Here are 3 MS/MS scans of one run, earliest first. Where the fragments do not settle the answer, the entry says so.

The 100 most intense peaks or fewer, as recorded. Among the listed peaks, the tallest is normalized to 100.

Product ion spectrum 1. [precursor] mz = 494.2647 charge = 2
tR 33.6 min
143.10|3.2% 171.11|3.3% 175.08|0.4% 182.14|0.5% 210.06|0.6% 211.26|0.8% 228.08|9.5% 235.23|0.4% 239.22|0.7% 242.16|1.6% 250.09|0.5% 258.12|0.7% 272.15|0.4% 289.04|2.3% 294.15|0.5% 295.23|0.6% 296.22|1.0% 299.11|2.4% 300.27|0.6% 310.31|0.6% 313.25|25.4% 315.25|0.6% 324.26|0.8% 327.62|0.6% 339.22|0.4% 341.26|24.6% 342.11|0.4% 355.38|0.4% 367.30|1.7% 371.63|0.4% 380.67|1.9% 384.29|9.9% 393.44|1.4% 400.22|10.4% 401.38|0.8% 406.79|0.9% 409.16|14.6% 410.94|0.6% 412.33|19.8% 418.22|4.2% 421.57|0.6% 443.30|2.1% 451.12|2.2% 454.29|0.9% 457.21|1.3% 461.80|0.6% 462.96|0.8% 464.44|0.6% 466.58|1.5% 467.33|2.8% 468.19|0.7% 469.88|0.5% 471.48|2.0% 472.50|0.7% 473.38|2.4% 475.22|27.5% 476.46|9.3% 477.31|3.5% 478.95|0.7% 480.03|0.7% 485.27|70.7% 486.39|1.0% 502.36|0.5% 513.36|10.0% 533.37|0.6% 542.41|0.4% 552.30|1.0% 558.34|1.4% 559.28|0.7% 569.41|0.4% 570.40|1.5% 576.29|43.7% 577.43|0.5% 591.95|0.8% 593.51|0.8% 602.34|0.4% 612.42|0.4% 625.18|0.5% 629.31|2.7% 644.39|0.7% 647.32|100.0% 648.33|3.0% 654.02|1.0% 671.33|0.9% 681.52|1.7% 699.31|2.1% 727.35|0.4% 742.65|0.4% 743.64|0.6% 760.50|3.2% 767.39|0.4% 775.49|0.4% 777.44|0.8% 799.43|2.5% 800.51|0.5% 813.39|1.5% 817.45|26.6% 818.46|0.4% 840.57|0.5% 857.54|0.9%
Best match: GIGIATGENR, probability 0.99
Modified residues: none
Share of listed intensity explained: 84%
Protein: Cell division protein FtsZ (ftsZ, P17865)
Annotated peaks: 647.32 y6, 485.27 p-H2O^2, 576.29 y5, 475.22 y4, 817.45 y8, 313.25 a4, 341.26 b4, 412.33 b5, 409.16 y8^2, 400.22 y3-H2O or y8-H2O^2, 513.36 b6, 384.29 a5, 228.08 b3, 418.22 y3, 171.11 b2, 143.10 a2, 760.50 y7, 648.33 y6 M+1, 629.31 y6-H2O, 799.43 y8-H2O, 699.31 b8, 577.43 y5 M+1, 800.51 y8-H2O M+1, 818.46 y8 M+1

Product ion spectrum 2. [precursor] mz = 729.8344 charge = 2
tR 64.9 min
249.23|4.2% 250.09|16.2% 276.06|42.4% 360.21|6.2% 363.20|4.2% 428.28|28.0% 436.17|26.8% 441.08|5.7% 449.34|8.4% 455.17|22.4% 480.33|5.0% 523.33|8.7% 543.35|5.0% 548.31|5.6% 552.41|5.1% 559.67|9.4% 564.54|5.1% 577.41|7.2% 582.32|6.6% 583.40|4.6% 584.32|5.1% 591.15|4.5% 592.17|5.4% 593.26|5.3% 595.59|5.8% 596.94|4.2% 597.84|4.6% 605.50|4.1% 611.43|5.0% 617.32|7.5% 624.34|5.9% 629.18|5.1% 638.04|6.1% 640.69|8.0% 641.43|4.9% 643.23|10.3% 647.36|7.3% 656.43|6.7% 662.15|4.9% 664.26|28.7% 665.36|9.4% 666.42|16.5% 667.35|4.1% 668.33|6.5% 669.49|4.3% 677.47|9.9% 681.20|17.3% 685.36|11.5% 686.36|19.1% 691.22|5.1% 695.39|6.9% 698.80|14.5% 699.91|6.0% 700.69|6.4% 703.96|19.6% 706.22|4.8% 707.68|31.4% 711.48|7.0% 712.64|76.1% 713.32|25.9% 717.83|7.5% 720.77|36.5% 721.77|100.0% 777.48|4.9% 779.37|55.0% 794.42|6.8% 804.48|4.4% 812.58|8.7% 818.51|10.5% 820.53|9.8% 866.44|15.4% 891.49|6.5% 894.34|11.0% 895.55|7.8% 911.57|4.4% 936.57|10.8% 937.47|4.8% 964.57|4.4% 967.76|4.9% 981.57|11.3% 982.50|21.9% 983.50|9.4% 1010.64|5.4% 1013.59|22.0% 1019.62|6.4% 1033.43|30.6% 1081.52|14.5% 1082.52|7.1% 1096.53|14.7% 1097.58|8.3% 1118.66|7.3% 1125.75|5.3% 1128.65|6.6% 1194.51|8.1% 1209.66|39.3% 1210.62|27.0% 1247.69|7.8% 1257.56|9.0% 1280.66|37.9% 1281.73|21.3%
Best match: YTIVDKDTC[+57.0215]IAC[+57.0215], probability 0.99
Modified residues: carbamidomethylation on C9 and carbamidomethylation on C12
Share of listed intensity explained: 33%
Protein: Ferredoxin (fer, P50727)
Annotated peaks: 721.77 p-NH3^2, 1209.66 b10, 1280.66 b11, 720.77 p-H2O^2, 1210.62 b10 M+1, 982.50 y8, 1281.73 b11 M+1, 250.09 y2, 1096.53 b9, 1081.52 y9, 936.57 b8, 818.51 b7-NH3, 983.50 y8 M+1, 523.33 y4, 449.34 a4, 1097.58 b9 M+1, 1194.51 y10, 1082.52 y9 M+1, 360.21 b3-H2O, 624.34 y5, 937.47 b8 M+1, 597.84 y10^2, 363.20 y3

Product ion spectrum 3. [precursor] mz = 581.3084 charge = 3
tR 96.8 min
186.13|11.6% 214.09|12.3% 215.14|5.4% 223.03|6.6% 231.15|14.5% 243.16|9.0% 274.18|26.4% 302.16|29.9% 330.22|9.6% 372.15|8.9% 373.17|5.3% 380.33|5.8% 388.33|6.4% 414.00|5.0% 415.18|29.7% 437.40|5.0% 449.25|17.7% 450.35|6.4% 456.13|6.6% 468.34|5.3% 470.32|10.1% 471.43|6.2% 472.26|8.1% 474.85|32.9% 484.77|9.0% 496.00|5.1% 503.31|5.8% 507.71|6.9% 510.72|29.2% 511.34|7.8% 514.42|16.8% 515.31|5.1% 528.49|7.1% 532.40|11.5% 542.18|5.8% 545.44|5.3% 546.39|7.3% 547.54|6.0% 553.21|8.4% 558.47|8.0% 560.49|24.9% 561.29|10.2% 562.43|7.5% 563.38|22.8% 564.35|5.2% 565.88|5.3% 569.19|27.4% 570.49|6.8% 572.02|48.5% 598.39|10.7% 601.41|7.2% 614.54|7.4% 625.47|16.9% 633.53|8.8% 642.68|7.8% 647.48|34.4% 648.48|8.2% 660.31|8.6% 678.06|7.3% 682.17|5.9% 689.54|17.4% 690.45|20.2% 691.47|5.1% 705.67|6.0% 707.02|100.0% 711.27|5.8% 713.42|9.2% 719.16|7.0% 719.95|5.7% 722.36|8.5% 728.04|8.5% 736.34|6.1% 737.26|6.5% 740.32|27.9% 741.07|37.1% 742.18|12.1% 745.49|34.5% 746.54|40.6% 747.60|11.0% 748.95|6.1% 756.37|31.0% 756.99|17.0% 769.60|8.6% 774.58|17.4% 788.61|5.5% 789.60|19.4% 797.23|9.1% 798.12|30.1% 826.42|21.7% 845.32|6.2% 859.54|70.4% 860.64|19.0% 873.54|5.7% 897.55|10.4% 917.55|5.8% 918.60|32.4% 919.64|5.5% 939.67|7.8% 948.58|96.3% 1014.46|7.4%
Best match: [+57.0215]-LANEILDAANNTGAAVK, probability 0.45; else LANE[+57.0215]ILDAANNTGAAVK, probability 0.10
These differ only in where the modification sits.
Annotated peaks (top candidate): 798.12 b16^2, 826.42 b7, 789.60 b16-H2O^2, 449.25 b8^2, 774.58 y8, 214.09 a2, 598.39 b5, 897.55 b8, 713.42 b14^2, 484.77 b9^2, 660.31 y7, 546.39 y6, 388.33 y4, 845.32 y9, 711.27 b6

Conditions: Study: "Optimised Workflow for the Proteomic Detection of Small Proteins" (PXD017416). The biological material was derived from Bacillus subtilis subsp. subtilis str. 168. Sample conditions: strain: 168 trp+; material: cells; extract: trypsin digest; method: LTQ Orbitrap Elite, CID. Proteolytic enzyme: trypsin. MS2 fragmentation method: CID. Fragment tolerance: 0.5 m/z.